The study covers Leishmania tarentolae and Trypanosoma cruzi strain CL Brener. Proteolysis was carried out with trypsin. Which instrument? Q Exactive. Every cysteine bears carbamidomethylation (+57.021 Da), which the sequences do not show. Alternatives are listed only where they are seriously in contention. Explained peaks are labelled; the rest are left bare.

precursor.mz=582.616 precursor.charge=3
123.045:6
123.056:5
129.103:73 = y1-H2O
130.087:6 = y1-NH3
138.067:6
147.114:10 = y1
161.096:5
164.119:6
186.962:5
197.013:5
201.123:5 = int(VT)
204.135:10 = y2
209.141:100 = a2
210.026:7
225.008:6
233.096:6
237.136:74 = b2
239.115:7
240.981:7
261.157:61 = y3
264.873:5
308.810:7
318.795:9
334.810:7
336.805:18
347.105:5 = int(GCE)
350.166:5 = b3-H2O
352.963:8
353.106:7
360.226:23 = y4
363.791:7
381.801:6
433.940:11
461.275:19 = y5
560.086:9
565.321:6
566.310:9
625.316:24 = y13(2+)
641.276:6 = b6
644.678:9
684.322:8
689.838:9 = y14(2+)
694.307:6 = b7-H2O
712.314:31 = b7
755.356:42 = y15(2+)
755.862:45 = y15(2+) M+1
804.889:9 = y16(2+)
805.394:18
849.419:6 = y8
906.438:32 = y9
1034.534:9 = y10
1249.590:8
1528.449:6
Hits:
- HVMESGAKGCEVTVGGK: 0.99
Mods: only the fixed ones
Intensity explained: 73%
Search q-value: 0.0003
Precursor neutral mass: 1744.826 Da